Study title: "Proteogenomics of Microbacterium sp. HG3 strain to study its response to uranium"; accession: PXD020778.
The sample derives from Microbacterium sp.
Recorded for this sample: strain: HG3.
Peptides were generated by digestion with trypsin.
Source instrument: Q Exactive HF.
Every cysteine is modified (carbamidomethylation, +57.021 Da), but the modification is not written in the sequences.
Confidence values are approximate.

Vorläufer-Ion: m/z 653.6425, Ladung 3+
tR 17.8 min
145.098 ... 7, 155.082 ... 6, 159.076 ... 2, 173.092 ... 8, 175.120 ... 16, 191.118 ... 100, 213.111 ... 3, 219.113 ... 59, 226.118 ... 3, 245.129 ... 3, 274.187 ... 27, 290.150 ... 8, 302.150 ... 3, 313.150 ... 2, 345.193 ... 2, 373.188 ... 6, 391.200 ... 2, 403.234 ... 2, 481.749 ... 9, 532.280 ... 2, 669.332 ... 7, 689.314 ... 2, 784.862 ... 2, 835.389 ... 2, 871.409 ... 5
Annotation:
ion	m/z
int(AT-CO)	145.098
int(AT-H2O)	155.082
int(AS)	159.076
int(AT)	173.092
y1	175.120
a2	191.118
b2	219.113
y2	274.187
b3	290.150
b4-H2O	373.188
b4	391.200
y3	403.234
y7²⁺	481.749
y4	532.280
y5	669.332
y13²⁺	784.862
y14²⁺	835.389
Peptide: AFATASAFDDHRHEEVR
Estimated probability: 99%
Not ruled out: none
Elemental formula: C84H123N27O28
Calculated monoisotopic mass: 1957.9031 Da
Matched intensity: 92%
Backbone bonds with an ion: 9 of 16
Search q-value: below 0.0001